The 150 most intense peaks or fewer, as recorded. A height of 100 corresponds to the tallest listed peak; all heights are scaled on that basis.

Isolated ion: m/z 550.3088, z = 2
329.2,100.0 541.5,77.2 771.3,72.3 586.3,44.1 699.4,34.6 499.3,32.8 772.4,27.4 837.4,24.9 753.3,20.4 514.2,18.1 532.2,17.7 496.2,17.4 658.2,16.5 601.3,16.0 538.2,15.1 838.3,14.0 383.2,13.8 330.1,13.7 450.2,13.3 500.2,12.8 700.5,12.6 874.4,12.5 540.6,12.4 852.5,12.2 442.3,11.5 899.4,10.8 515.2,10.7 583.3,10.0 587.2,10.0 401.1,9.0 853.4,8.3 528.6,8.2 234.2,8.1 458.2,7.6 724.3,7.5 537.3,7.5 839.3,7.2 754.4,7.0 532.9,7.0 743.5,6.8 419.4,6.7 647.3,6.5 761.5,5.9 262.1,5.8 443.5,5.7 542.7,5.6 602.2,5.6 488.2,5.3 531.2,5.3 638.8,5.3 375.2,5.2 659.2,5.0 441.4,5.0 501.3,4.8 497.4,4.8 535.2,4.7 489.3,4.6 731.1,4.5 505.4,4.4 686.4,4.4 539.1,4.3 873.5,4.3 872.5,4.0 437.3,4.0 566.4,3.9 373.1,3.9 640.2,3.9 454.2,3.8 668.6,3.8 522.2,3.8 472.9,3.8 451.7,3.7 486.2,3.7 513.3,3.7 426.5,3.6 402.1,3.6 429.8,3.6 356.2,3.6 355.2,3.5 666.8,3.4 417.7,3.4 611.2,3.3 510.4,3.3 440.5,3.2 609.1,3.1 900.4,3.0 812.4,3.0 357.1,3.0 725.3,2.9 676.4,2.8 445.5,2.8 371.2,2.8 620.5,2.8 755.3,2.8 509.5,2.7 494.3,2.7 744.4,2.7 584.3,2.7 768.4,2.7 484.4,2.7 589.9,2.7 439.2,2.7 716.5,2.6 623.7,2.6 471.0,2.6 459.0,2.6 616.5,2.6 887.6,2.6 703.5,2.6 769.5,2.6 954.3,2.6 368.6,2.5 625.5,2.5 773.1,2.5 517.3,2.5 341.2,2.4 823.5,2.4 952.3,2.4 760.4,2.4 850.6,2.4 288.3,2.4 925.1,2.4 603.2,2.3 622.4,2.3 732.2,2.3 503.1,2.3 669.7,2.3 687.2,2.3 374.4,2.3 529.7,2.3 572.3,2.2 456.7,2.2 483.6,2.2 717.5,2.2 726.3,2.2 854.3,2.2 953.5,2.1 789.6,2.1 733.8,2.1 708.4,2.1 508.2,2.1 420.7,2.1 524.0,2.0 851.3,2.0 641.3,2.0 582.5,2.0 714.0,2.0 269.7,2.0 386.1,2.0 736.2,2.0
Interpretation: AESIISGIPGR
Match probability: 0.99
Alternative assignments: n/a
Elemental formula: C47H82N14O16
Monoisotopic mass: 1098.6033 Da
Protein: alanine transaminase (KP509_06G011200, A0A8T2ULT8)
Taxon: Ceratopteris richardii
Order taken from the database: A1-E2, S3-I4, P9-R11
Peak identities:
ion	m/z
y3	329.2
p-H2O²⁺	541.5
b8	771.3
y6	586.3
y7	699.4
y5	499.3
b8 13C	772.4
b5	514.2
b5-H2O	496.2
b7	658.2
b6	601.3
b4-H2O	383.2
y9²⁺	450.2
y5 13C	500.2
y7 13C	700.5
y4	442.3
y9	899.4
b6-H2O	583.3
y6 13C	587.2
b4	401.1
b6 13C	602.2
b7 13C	659.2
b5-H2O 13C	497.4
y9 13C	900.4
b6-H2O 13C	584.3

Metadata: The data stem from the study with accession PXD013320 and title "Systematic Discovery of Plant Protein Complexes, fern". Organism of origin: Ceratopteris richardii. Sample conditions: run type: fraction series; material: frond extract; extract: native extract, size exclusion chromatography. Peptides were generated by digestion with trypsin. The instrument used was Orbitrap Fusion. Low-resolution MS/MS; allow 0.5 m/z on fragment masses.